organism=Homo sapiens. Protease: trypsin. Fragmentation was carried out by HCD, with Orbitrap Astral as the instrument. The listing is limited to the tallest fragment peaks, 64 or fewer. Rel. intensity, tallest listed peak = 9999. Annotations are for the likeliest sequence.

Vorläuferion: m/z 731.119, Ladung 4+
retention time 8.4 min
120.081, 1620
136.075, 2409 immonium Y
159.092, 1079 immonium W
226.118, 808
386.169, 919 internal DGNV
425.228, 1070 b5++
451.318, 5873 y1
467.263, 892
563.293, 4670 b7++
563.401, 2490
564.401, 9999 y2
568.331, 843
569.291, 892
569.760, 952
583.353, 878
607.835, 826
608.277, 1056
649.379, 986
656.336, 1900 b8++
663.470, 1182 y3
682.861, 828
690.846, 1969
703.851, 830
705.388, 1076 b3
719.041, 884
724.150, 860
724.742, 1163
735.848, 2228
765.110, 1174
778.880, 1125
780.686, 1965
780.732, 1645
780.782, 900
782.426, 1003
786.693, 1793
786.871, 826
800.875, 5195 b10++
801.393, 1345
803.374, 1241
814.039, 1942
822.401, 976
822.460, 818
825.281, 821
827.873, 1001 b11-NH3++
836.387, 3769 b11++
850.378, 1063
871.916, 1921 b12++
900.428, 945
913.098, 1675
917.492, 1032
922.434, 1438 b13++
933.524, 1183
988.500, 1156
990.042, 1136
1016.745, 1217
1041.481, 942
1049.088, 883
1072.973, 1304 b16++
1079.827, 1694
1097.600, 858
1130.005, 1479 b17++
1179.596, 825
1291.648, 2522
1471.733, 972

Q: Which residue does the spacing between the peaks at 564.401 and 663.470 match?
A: Taking the difference yields 99.069, in agreement with valine (V), residue mass 99.068.

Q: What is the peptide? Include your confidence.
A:
- [TMTpro]-REDSGLYWC[Carbamidomethyl]EAATEDGNVLK[TMTpro] 99%

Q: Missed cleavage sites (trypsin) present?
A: 1 found, after R1.

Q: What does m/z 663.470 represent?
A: The peak at m/z 663.470 comes from y3, that is, the last 3 residues (VLK), charge 1+.

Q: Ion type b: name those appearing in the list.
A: b3, b5, b7, b8, b10, b11, b12, b13, b16 and b17.

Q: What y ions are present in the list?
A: y1, y2 and y3.